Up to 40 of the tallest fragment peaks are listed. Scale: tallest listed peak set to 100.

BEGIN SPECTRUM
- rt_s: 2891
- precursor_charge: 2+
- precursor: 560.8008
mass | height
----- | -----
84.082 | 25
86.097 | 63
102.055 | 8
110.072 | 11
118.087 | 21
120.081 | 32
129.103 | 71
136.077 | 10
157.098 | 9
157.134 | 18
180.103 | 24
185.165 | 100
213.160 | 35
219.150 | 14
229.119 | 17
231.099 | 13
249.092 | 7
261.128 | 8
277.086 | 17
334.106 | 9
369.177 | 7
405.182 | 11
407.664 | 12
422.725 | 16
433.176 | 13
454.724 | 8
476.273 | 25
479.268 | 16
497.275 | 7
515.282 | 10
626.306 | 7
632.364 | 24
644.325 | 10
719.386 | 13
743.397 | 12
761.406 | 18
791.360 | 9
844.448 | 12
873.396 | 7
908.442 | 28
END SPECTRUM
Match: VLM[Oxidation]EGVKTEV - 99%
PTMs: oxidation on M3
Formula: C48H85N11O17S
Calculated mass: 1119.5846 Da
Explained intensity: 72%
Bonds covered: 5 of 9
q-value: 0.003
Protein match: Sterol regulatory element-binding protein 1 (SREBF1, P36956)
Protein positions: 412-421
Organism: Homo sapiens
Measured neutral mass: 1119.587 Da
Assigned peaks: 84.082 (immonium K-17) | 86.097 (immonium L/I) | 102.055 (immonium E) | 118.087 (y1) | 129.103 (int. GV-28) | 157.098 (int. GV) | 185.165 (a2) | 213.160 (b2) | 229.119 (y2-18) | 231.099 (int. TE) | 249.092 (int. M[Oxidation]E-28) | 261.128 (int. LM[Oxidation]) | 277.086 (int. M[Oxidation]E) | 334.106 (int. M[Oxidation]EG) | 422.725 (y8-64^2) | 433.176 (int. M[Oxidation]EGV) | 454.724 (y8^2) | 476.273 (y4) | 632.364 (y6) | 743.397 (y7-18) | 761.406 (y7) | 844.448 (y8-64) | 908.442 (y8)

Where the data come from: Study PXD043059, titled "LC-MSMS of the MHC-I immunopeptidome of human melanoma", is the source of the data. The sample material stems from Homo sapiens. Sample conditions: extract: MHC class I immunoprecipitated peptides. The samples were not digested with a protease. MS used: orbitrap.